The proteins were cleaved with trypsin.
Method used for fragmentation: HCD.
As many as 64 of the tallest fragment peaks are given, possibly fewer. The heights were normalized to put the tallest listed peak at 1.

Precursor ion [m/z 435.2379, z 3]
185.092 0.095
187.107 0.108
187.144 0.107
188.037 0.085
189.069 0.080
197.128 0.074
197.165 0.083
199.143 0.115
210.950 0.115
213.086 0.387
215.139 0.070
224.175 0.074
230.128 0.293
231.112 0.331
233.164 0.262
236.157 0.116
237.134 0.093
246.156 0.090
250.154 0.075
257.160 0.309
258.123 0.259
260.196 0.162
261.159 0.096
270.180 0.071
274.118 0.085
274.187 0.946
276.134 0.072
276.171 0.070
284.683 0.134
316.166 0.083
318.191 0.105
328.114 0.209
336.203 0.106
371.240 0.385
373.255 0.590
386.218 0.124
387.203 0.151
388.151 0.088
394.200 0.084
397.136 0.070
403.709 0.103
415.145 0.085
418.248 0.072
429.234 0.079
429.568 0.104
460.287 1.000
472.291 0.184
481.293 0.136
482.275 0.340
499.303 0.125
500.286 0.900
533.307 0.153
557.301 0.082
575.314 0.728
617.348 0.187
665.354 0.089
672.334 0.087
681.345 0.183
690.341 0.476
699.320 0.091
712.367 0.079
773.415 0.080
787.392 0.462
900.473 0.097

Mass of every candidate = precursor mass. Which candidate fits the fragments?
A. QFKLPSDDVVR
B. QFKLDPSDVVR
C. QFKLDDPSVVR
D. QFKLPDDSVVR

D. b and y ion matches: 7 for A, 7 for B, 7 for C and 9 for D.

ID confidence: 0.99
Annotation:
internal PD-CO	185.092
internal SV	187.107
internal VV	199.143
internal PD	213.086
b(4)-H2O 2+	250.154
y(2)-NH3	257.160
b(2)-H2O	258.123
y(2)	274.187
b(2)	276.134
internal FK	276.171
internal PDD	328.114
y(3)	373.255
b(3)-H2O	386.218
b(3)-NH3	387.203
y(7) 2+	394.200
internal PDDS	415.145
precursor-H2O 3+	429.234
precursor-H2O 3+ isotope	429.568
y(4)	460.287
b(4)-H2O	499.303
b(4)-NH3	500.286
y(5)-H2O	557.301
y(5)	575.314
y(6)-H2O	672.334
y(6)	690.341
b(6)-NH3	712.367
y(7)	787.392
y(8)	900.473